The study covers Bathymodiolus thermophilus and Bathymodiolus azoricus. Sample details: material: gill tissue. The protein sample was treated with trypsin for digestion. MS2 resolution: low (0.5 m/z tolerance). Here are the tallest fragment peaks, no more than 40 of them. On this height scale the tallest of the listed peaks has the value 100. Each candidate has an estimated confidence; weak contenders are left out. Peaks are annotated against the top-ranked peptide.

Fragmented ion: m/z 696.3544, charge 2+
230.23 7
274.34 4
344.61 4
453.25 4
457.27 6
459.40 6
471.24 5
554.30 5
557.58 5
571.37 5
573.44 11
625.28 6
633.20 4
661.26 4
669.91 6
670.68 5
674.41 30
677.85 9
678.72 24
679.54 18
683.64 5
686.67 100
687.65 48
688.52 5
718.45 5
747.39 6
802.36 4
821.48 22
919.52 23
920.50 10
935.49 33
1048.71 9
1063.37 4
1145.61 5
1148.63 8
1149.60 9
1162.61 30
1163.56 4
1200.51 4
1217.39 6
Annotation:
m/z 274.34: y2+ +VR
m/z 459.40: y4+ +NA
m/z 573.44: y5+ +N
m/z 674.41: y6+ +T
m/z 821.48: y7+ +F
m/z 935.49: y8+ +N
m/z 1048.71: y9+ +L
m/z 1162.61: y10+ +N
m/z 230.23: b2+ +TQ
m/z 457.27: b4+ +NL
m/z 571.37: b5+ +N
m/z 718.45: b6+ +F
m/z 1145.61: y10-NH3+
m/z 554.30: b5-NH3+
m/z 802.36: b7-NH3+
m/z 1200.51: b11-NH3+
m/z 1163.56: y10+ 13C
Possible identities: {"TQNLNFTNNAVR": 0.99}
Molecular formula: C58H94N20O20 | Monoisotopic mass: 1390.6953 Da | Precursor mass error: -0.8 ppm | Intensity explained: 37% | Backbone bonds with an ion: 8 of 11 | Observed mass: 1390.694 Da | Order taken from the database: T1-Q2, N9-A10, V11-R12